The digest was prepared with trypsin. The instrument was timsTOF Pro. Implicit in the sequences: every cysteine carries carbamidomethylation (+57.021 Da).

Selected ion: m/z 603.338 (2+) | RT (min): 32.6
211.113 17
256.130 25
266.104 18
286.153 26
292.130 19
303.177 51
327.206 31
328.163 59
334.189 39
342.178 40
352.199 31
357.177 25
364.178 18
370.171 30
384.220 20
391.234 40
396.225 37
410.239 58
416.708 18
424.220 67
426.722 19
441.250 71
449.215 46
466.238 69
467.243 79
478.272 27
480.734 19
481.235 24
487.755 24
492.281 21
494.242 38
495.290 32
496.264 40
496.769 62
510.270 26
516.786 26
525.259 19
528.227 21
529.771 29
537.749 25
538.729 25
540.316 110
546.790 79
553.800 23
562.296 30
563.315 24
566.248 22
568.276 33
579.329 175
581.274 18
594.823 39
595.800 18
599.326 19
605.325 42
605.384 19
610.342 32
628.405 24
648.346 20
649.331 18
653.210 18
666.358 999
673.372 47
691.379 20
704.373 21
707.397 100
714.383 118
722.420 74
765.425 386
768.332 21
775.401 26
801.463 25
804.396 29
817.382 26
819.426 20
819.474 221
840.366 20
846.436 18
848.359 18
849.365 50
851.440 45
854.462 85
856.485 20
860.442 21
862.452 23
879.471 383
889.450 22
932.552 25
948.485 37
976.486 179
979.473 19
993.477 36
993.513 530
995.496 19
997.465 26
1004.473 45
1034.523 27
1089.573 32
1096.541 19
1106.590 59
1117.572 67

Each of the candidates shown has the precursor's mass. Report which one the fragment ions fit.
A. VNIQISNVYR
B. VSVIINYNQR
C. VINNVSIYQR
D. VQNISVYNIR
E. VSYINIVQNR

Candidate C.

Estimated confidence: confident
Labelled peaks:
y5 666.358
y8 993.513
y6 765.425
y7 879.471
y8-NH3 976.486
y4 579.329
b5 540.316
b7-H2O 722.420
b4 441.250
y3 466.238
b4-NH3 424.220
NNV internal 328.163
y9 1106.590
y2 303.177
y3-NH3 449.215
INN internal 342.178
prec-NH3 2+ 594.823
y9-NH3 1089.573
b3 327.206
y4-NH3 562.296
y2-NH3 286.153
y7-NH3 862.452
y9 2+ 553.800
y5-H2O 648.346
YQ internal 292.130
y5-NH3 649.331